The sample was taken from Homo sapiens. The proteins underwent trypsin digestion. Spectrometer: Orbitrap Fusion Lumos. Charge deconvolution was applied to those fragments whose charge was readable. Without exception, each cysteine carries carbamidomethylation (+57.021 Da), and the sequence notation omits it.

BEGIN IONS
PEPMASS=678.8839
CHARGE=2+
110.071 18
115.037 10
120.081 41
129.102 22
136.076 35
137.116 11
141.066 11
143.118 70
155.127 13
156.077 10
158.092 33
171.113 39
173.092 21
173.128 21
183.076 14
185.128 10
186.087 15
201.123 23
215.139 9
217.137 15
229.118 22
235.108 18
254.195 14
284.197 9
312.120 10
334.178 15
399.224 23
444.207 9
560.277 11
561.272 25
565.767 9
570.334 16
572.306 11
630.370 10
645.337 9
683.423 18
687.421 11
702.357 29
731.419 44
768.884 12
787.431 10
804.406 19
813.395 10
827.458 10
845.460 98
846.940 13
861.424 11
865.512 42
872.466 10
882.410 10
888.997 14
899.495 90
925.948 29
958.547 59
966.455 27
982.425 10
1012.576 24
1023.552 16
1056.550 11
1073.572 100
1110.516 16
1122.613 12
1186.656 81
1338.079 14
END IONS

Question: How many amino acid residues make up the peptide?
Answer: The peptide is 12 residues long.

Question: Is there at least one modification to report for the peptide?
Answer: Yes, list a heavy SILAC label on K12.

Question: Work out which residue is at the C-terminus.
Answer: Lysine, written K.

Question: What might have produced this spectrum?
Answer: GILDLNTYNVVK[Label:13C(6)15N(2)] (99%)

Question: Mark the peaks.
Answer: 155.13 (y1) | 254.20 (y2) | 630.37 (y5) | 731.42 (y6) | 845.46 (y7) | 958.55 (y8) | 1073.57 (y9) | 1186.66 (y10) | 171.11 (b2) | 284.20 (b3) | 399.22 (b4) | 137.12 (y1-H2O) | 827.46 (y7-H2O) | 1056.55 (y9-NH3) | 143.12 (a2) | 201.12 (int(LD-CO)) | 229.12 (int(LD)) | 444.21 (int(DLNT)) | 136.08 (imm. Y)

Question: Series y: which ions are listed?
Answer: y1, y2, y5, y6, y7, y8, y9 and y10.